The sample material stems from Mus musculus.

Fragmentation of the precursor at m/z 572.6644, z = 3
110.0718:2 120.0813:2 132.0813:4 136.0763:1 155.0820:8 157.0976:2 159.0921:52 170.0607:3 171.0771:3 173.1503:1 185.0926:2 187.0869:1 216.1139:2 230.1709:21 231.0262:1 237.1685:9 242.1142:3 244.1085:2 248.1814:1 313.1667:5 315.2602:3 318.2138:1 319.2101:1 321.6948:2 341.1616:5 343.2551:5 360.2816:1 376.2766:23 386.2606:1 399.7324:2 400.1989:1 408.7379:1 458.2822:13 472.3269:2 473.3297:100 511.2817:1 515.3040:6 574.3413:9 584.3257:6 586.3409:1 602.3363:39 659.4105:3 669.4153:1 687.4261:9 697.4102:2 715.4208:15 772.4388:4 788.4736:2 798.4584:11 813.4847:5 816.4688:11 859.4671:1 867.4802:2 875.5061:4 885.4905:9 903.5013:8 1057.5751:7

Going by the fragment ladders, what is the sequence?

Precursor m/z 572.6644, charge 3+, neutral mass 1714.971 Da.

In the y series, reading runs from the C-terminus and begins at water plus a proton (19.018):
y1 376.2766: +357.2588 = K(+229.16)
y2 473.3297: +97.0531 = P
y3 659.4105: +186.0808 = W
y5 813.4847: +154.0742 = a gap consistent with G + P
The gap from the last y ion to the whole peptide (MH+) is 902.49, which corresponds to an unread stretch

b ions read from the N-terminal end; the starting point is a proton (1.007):
b1 343.2551: +342.2478 = L/I with the terminal +229.16
b2 458.2822: +115.0271 = a gap consistent with D
b3 515.3040: +57.0218 = G
b4 602.3363: +87.0323 = S
b5 715.4208: +113.0845 = L/I
b6 816.4688: +101.0480 = T
b7 903.5013: +87.0325 = S
b9 1057.5751: +154.0738 = a gap consistent with G + P
The whole peptide (MH+ - H2O) lies 640.39 above the last b ion, matching an unread stretch

So far the sequence reads (tmt)-L[115.0271]GSLTS[154.0738]WPK(tmt), with masses in place of the unread parts. Any L could be I.

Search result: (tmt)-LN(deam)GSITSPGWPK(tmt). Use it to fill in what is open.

- N(deam): calculated 115.027, observed 115.0271
- PG: calculated 154.074, observed 154.0738
Its calculated mass is 1714.966 Da, and the precursor gives 1714.971.

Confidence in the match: firm, 99%
Ions assigned: 473.3297: y2; 159.0921: imm. W; 602.3363: b4; 376.2766: y1; 230.1709: whole tag; 715.4208: b5; 458.2822: b2; 798.4584: b6-H2O; 816.4688: b6; 574.3413: a4; 885.4905: b7-H2O; 687.4261: a5; 237.1685: y2^2+; 155.0820: internal PG; 903.5013: b7; 1057.5751: b9; 515.3040: b3; 584.3257: b4-H2O; 343.2551: b1; 813.4847: y5; 341.1616: internal PGW; 875.5061: a7; 659.4105: y3; 242.1142: internal SPG; 315.2602: a1; 788.4736: a6; 216.1139: internal GW-CO; 244.1085: internal GW; 697.4102: b5-H2O; 185.0926: internal SP; 157.0976: internal SP-CO; 321.6948: y3-NH3^2+